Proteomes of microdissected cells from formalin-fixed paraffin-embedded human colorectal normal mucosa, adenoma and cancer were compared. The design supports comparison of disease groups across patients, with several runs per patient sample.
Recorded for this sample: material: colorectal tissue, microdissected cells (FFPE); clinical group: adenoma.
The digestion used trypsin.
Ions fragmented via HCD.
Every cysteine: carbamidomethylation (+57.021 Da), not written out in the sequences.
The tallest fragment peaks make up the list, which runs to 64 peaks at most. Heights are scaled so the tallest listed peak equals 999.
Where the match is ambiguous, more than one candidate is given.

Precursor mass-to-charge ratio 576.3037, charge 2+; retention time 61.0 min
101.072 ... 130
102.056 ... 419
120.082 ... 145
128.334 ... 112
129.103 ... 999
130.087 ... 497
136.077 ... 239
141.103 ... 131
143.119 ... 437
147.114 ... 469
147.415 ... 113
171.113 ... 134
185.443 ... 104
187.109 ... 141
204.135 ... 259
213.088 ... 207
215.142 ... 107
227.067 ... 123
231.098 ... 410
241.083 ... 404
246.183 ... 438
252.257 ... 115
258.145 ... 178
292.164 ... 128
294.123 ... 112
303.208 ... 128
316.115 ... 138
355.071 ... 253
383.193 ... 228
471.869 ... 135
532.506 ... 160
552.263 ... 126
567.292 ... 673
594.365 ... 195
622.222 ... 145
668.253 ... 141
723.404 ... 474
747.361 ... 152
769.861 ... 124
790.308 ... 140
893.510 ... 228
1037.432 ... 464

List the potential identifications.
{"EEGIEYKVGK": "99%"}

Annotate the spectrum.
102.056: a1 | 129.103: y1-H2O | 130.087: y1-NH3 | 136.077: Y immonium | 143.119: int GI-CO | 147.114: y1 | 171.113: int GI | 187.109: y2-NH3 | 204.135: y2 | 231.098: a2 | 241.083: b2-H2O | 292.164: int YK | 303.208: y3 | 316.115: b3 | 567.292: p-H2O^2 | 594.365: y5 | 723.404: y6 | 893.510: y8

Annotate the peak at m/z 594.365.
You are looking at y5 at m/z 594.365, which corresponds to the last 5 residues (YKVGK), charge 1+.

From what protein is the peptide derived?
Dihydrolipoyl dehydrogenase, mitochondrial (DLD, P09622), residues 411 to 420.

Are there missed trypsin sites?
n = 1; after K7.